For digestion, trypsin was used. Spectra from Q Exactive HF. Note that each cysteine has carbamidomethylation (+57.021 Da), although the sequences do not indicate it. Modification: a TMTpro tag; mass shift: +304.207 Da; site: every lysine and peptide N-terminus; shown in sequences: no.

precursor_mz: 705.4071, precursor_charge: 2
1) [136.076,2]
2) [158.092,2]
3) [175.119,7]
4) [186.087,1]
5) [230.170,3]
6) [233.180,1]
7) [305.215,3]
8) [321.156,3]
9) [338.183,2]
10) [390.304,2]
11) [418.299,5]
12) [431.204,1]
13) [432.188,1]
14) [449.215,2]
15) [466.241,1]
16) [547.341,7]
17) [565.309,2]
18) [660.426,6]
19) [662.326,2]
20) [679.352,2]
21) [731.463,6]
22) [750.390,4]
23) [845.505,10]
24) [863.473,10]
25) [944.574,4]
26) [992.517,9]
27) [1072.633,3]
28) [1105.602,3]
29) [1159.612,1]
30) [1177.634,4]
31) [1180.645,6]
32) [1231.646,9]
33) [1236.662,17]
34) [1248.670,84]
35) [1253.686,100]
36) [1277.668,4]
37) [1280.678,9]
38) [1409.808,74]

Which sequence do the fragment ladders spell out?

With a charge of 2+, the precursor at m/z 705.4071 amounts to 1408.800 Da as a neutral molecule.

From a start of water plus a proton (19.018), the y ions read from the C-terminal end:
y1 175.119: +156.101 = R
y2 338.183: +163.064 = Y
y3 466.241: +128.058 = Q
y4 565.309: +99.068 = V
y5 679.352: +114.043 = N
y6 750.390: +71.038 = A
y7 863.473: +113.083 = L/I
y8 992.517: +129.044 = E
Last y ion to whole peptide (MH+): 417.29 = L/I with the terminal +304.21

b ladder (N-terminus first), start = proton (1.007):
b1 418.299: +417.292 = L/I with the terminal +304.21
b2 547.341: +129.042 = E
b3 660.426: +113.085 = L/I
b4 731.463: +71.037 = A
b5 845.505: +114.042 = N
b6 944.574: +99.069 = V
b7 1072.633: +128.059 = Q
How far from the last b ion to MH+ minus water? 319.16 = a gap (could be R + Y, in either order)

LEIANVQYR, calculated mass 1408.800 Da, is the peptide that was matched. Caveat: nothing in these steps tells L from I.

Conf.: very strong
Labelled peaks: imm Y at 136.076, y1-NH3 at 158.092, y1 at 175.119, intact tag at 305.215, y2-NH3 at 321.156, y2 at 338.183, a1 at 390.304, b1 at 418.299, y3-NH3 at 449.215, y3 at 466.241, b2 at 547.341, y4 at 565.309, b3 at 660.426, y5-NH3 at 662.326, y5 at 679.352, b4 at 731.463, y6 at 750.390, b5 at 845.505, y7 at 863.473, b6 at 944.574, y8 at 992.517, b7 at 1072.633, prec at 1409.808